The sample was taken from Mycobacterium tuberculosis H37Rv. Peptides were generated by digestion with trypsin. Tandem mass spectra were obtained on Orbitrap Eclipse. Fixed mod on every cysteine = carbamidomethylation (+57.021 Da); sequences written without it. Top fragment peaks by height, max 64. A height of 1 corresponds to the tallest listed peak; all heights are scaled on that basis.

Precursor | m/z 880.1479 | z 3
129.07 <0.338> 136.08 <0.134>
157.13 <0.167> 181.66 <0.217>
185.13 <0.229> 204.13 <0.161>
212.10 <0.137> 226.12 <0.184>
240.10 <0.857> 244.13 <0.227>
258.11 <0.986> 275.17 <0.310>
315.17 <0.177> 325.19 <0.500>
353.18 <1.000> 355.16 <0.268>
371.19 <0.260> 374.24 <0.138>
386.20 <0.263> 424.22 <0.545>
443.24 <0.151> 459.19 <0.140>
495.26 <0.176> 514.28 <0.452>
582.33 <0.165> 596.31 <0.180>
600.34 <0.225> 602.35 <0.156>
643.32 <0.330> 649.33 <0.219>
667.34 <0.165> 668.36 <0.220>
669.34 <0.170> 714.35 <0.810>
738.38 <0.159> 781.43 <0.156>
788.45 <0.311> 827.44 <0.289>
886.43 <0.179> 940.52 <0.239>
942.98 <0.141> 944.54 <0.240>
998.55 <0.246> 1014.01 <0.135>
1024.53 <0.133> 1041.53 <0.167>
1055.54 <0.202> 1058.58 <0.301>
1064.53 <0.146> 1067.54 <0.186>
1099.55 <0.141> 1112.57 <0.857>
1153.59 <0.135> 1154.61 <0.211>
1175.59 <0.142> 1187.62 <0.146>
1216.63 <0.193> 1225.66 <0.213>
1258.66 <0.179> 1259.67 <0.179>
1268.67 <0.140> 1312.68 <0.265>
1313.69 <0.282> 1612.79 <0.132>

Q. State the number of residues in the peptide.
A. Peptide length = 27 residues.

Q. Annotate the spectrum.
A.
157.13,a2
185.13,b2
204.13,y2
226.12,int(GVS-H2O)
244.13,int(GVS)
275.17,y3
325.19,b4-H2O
355.16,int(PQE)
374.24,y4
582.33,b7-H2O
600.34,b7
602.35,y6
788.45,y8
944.54,y10
1058.58,y11
1154.61,b12
1187.62,y12
1258.66,y13
1259.67,y13 iso1

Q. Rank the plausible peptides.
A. {"LAASTGVPQESILLAENGVSVDLVAGK": "very strong, 99%"}

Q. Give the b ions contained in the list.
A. b2, b7 and b12.

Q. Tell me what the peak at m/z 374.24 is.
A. What appears at m/z 374.24 is y4, namely the last 4 residues (VAGK), charge 1+.